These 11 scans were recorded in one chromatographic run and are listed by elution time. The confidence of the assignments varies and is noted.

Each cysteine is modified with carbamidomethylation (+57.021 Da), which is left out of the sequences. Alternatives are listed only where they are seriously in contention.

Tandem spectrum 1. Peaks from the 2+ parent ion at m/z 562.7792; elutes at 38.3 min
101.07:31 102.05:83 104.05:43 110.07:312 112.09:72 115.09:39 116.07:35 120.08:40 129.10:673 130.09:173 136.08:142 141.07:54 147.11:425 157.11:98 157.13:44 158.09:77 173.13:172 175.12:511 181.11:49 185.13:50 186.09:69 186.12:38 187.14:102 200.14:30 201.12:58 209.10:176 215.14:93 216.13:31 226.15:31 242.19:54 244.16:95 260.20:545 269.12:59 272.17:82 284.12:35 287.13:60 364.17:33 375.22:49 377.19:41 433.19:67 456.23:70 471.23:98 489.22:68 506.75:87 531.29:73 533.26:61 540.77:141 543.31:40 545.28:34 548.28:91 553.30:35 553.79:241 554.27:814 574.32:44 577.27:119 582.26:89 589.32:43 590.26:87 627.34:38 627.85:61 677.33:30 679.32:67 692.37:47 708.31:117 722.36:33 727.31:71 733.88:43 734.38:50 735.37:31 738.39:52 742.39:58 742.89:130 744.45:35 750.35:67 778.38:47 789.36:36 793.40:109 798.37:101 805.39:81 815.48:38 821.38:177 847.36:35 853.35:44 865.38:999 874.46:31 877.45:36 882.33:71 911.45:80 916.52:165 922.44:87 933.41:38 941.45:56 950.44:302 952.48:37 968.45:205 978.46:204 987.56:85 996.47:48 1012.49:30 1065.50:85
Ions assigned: 554.27 precursor-NH3^2+, 175.12 y1, 950.44 b7, 968.45 y7, 821.38 b6, 136.08 immonium Y, 577.27 b4, 708.31 b5, 793.40 a6, 157.11 y1-H2O, 548.28 y4, 922.44 a7, 102.05 immonium E, 805.39 y6, 158.09 y1-NH3, 112.09 immonium R-NH3, 287.13 y2-NH3, 104.05 immonium M, 933.41 b7-NH3, 101.07 immonium Q, 677.33 y5
Ranking:
#1 RYQEMIER | 98%
Elemental formula: C47H77N15O15S; Precursor error: -0.5 ppm; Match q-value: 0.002; Stretches of unproven order: none

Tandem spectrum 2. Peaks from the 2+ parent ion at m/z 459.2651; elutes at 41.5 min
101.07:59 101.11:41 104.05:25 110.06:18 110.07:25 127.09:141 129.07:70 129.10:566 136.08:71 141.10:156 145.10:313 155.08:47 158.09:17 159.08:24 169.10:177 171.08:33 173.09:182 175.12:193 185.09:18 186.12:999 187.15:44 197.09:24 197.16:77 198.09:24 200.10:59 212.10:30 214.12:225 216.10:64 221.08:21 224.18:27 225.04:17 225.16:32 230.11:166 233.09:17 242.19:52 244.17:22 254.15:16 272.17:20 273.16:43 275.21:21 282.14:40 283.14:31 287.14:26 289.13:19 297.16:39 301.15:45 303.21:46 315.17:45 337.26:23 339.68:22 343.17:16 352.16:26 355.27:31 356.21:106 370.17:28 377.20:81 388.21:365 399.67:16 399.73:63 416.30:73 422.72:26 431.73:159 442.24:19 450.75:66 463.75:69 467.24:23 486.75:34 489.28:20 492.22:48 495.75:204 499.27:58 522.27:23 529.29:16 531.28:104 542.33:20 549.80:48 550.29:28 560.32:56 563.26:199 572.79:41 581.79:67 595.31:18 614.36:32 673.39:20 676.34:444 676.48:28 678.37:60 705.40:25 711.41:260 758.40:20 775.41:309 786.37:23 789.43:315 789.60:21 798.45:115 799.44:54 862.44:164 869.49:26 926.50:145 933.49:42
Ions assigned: 676.34 y6, 789.43 y7, 563.26 y5, 175.12 y1, 450.75 precursor-NH3^2+, 242.19 b2, 101.11 a1, 225.16 b2-NH3, 355.27 b3, 224.18 b2-H2O, 104.05 immonium M, 337.26 b3-H2O, 158.09 y1-NH3
Ranking:
#1 KLLMEGAR | 45%
Probably co-isolated: NVTAGASPM(+15.99)DIKR [z=3] - 214.12 b2, 303.21 y2, 315.17 b3, 416.30 y3, 775.41 y6, 862.44 y7, 933.49 y8

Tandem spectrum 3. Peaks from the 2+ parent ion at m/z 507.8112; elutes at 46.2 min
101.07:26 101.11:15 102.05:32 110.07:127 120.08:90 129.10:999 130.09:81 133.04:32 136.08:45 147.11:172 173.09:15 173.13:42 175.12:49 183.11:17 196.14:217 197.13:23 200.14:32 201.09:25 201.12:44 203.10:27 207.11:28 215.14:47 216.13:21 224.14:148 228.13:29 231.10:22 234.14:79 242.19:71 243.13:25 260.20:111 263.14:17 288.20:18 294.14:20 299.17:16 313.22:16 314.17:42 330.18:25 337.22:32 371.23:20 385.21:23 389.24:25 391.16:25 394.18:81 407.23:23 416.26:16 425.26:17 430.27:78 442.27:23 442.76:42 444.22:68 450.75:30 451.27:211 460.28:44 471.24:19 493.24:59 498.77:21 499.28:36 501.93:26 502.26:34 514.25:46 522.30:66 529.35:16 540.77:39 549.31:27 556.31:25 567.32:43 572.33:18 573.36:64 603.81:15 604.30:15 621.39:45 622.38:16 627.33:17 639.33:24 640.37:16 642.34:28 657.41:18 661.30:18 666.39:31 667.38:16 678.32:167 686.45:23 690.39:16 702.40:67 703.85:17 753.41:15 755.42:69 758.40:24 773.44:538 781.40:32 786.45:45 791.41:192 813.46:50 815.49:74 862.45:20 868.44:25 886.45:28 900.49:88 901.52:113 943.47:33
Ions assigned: 129.10 y1-H2O, 773.44 y7, 451.27 y8^2+, 147.11 y1, 260.20 y2, 130.09 y1-NH3, 242.19 b2, 755.42 b7, 702.40 y6, 573.36 y5, 460.28 y4, 314.17 int. AEI, 442.76 y8-NH3^2+, 102.05 immonium E, 389.24 y3, 442.27 b4, 385.21 int. AEIA, 371.23 y3-H2O, 313.22 b3, 101.11 immonium K
Ranking:
#1 IKAEIAELK | 99%
Elemental formula: C46H83N11O14; Precursor error: -4.2 ppm; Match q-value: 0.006; Stretches of unproven order: none

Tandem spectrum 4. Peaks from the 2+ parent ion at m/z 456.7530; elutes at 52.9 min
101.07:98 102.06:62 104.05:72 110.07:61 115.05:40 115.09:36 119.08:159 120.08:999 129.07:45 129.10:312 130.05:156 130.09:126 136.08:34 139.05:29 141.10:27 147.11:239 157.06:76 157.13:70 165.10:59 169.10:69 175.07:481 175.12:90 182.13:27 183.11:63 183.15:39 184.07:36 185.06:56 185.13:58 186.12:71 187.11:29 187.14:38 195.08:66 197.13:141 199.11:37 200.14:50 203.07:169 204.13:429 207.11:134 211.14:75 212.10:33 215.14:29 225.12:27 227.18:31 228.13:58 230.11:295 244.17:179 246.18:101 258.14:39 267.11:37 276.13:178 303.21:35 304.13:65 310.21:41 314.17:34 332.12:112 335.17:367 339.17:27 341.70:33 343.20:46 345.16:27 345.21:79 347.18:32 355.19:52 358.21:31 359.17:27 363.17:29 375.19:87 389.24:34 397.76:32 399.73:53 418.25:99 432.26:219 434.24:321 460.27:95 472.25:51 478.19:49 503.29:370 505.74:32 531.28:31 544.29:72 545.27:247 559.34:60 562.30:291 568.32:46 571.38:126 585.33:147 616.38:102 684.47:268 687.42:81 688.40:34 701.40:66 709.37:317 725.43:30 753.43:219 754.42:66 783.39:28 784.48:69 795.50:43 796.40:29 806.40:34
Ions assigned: no assignments
Ranking: no confident match
Part of the spectrum fits: DSFQVMGK [z=2] - 147.11 y1, 203.07 b2, 204.13 y2, 335.17 y3, 434.24 y4, 478.19 b4, 562.30 y5, 709.37 y6, 796.40 y7

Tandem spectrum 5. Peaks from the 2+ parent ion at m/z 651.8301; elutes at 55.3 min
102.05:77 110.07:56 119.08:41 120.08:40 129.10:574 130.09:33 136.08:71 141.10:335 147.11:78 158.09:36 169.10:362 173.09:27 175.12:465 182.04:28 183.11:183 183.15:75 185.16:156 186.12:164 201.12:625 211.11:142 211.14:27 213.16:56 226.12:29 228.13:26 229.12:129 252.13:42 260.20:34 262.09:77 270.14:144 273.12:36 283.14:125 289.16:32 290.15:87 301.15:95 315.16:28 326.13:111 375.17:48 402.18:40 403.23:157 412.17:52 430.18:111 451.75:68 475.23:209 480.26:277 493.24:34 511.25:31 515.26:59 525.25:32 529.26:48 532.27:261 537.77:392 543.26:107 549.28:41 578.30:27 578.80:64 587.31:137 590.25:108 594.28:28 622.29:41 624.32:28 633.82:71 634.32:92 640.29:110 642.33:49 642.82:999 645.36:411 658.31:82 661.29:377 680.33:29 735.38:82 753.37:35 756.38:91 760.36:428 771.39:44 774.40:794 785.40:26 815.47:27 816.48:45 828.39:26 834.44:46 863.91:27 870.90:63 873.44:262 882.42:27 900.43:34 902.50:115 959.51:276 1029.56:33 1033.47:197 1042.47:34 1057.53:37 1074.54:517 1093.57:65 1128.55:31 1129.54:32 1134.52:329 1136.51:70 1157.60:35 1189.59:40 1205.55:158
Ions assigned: no assignments
Ranking: none found

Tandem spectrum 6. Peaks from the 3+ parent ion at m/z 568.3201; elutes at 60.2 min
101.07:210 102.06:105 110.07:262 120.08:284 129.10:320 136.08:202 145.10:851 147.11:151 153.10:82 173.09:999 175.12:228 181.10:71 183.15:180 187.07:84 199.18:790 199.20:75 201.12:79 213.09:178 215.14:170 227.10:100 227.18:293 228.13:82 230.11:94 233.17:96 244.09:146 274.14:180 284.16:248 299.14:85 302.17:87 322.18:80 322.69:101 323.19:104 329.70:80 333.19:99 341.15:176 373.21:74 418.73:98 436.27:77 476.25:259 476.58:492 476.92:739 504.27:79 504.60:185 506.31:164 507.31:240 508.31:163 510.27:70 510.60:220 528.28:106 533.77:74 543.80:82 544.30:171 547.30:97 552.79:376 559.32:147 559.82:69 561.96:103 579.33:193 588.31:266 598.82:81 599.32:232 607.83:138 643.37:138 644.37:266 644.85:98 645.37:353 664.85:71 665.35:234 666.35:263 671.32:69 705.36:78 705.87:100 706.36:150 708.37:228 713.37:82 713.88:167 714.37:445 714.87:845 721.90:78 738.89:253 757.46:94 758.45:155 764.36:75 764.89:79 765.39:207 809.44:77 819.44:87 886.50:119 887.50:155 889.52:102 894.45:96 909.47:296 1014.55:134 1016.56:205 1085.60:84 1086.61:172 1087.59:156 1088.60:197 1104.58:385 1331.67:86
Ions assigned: 199.18 a2, 1104.58 y9, 552.79 y9^2+, 129.10 y1-H2O, 227.18 b2, 588.31 y10^2+, 738.89 y13^2+, 101.07 immonium Q, 136.08 immonium Y, 147.11 y1, 102.06 immonium E, 644.85 y11^2+, 894.45 y7, 504.27 y8^2+
Ranking:
#1 LLSTLAPLQNGRYEK | 95%
Elemental formula: C76H127N21O23; Precursor error: -1.7 ppm; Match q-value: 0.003; Stretches of unproven order: S3-T4, Q9-E14

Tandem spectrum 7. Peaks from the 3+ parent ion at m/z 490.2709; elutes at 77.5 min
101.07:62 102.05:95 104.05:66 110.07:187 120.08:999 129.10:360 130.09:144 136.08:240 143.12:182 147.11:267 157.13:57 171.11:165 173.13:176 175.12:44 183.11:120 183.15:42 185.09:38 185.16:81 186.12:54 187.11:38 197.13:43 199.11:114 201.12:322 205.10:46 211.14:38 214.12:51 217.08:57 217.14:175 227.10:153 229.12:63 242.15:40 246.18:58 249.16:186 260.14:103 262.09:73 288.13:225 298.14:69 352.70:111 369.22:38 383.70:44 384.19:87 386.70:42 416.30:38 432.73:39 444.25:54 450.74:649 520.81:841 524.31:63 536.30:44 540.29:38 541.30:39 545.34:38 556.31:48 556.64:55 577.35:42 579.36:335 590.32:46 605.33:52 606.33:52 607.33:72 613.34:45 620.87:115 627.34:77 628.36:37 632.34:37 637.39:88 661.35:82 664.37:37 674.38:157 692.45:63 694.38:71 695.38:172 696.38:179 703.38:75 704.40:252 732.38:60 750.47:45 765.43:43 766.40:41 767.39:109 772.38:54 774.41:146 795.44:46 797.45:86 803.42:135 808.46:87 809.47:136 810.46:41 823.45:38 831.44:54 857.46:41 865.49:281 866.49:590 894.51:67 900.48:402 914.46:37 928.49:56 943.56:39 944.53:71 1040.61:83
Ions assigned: no assignments
Ranking: unknown
Part of the spectrum fits: FGGKLEAAIGIPEEELRK [z=4] - 147.11 y1, 205.10 b2, 416.30 y3, 545.34 y4, 632.34 b6, 674.38 y5, 703.38 b7, 774.41 b8, 803.42 y6, 900.48 y7

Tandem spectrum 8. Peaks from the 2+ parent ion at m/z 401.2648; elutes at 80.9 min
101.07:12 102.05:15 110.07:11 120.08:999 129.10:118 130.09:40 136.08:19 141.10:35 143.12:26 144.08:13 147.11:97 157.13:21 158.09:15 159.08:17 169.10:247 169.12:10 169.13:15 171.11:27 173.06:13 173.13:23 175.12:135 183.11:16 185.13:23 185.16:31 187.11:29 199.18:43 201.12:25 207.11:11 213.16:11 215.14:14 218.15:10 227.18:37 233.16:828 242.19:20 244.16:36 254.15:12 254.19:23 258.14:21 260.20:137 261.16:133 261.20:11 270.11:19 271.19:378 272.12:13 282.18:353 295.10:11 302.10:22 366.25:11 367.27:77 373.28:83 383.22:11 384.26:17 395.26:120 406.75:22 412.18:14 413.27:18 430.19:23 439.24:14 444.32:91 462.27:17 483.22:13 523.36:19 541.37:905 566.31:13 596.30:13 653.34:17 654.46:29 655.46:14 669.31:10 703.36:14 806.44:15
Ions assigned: 120.08 immonium F, 541.37 y5, 233.16 a2, 271.19 y5^2+, 282.18 int. LPA, 169.10 int. PA, 260.20 y2, 261.16 b2, 395.26 int. LPAI, 129.10 y1-H2O, 147.11 y1, 444.32 y4, 373.28 y3, 199.18 int. IL-CO, 130.09 y1-NH3, 227.18 int. IL, 141.10 int. PA-CO, 185.13 int. AI, 157.13 int. AI-CO, 242.19 y2-H2O
Ranking:
#1 FLPAILK | 95%
Elemental formula: C41H68N8O8; Precursor error: -1.2 ppm; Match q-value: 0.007; Stretches of unproven order: F1-L2

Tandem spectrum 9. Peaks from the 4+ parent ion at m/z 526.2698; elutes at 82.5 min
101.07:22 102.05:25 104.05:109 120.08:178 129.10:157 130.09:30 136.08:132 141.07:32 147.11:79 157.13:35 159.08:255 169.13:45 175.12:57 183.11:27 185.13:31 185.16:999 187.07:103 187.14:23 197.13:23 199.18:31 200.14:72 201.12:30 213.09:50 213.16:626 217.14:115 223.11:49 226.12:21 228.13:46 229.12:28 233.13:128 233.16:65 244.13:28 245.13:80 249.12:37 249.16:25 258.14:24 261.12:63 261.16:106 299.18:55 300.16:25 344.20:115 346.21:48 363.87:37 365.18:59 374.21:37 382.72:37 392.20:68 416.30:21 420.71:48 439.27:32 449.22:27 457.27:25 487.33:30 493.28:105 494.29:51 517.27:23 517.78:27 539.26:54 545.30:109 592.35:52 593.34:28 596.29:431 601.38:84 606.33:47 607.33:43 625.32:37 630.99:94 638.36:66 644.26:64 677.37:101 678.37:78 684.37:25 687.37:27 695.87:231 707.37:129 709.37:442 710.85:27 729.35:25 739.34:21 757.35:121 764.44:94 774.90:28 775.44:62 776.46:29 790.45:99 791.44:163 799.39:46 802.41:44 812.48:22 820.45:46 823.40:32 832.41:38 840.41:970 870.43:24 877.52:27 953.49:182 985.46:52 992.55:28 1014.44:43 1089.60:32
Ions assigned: no assignments
Ranking: no peptide assigned
Part of the spectrum fits: DADGREILDVFAQK [z=3] - 147.11 y1, 187.07 b2, 346.21 y3, 493.28 y4, 592.35 y5, 644.26 b6, 707.37 y6, 757.35 b7, 820.45 y7, 870.43 b8, 985.46 b9

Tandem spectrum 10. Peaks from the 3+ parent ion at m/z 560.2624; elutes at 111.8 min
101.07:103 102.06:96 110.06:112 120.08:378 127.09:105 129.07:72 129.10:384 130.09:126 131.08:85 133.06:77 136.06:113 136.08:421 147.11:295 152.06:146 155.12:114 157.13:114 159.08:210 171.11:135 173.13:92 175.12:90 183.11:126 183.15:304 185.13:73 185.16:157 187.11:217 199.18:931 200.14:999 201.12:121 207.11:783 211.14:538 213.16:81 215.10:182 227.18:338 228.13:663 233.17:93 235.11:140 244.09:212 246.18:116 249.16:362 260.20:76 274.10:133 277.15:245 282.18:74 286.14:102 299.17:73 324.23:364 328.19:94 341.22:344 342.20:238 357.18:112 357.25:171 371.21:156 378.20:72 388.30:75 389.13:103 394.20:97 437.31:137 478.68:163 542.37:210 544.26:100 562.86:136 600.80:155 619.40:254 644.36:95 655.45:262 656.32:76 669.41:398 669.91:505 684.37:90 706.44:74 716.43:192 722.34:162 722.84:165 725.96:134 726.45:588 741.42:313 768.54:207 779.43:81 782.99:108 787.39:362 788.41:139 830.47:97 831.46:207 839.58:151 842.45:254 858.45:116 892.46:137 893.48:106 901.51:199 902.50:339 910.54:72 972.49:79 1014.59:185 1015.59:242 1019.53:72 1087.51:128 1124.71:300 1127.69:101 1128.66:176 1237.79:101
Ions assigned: no assignments
Ranking: no reliable match
Part of the spectrum fits: LLDVIGDLALIGKPIK [z=3] - 147.11 y1, 227.18 b2, 260.20 y2, 342.20 b3, 357.25 y3, 542.37 y5, 655.45 y6, 768.54 y7, 839.58 y8, 1124.71 y11, 1237.79 y12

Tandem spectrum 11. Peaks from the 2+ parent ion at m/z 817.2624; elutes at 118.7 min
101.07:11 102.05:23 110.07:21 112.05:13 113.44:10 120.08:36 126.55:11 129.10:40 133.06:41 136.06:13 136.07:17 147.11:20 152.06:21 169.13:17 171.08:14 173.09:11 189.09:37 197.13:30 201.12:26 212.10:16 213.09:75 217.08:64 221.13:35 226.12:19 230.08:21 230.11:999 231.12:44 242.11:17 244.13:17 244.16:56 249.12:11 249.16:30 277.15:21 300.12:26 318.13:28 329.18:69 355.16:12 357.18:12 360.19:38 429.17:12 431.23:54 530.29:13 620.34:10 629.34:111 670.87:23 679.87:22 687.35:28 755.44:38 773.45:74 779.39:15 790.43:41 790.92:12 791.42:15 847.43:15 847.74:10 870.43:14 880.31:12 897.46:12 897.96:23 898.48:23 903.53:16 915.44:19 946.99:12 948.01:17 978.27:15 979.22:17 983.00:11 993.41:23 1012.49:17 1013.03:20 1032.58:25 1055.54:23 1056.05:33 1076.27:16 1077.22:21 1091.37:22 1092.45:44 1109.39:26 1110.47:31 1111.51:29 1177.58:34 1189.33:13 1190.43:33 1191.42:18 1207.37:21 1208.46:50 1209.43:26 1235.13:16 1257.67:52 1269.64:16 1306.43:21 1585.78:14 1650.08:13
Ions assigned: no assignments
Ranking: no confident match

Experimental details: enzyme=trypsin. Instrument: Orbitrap Exploris 480; fragmentation: HCD.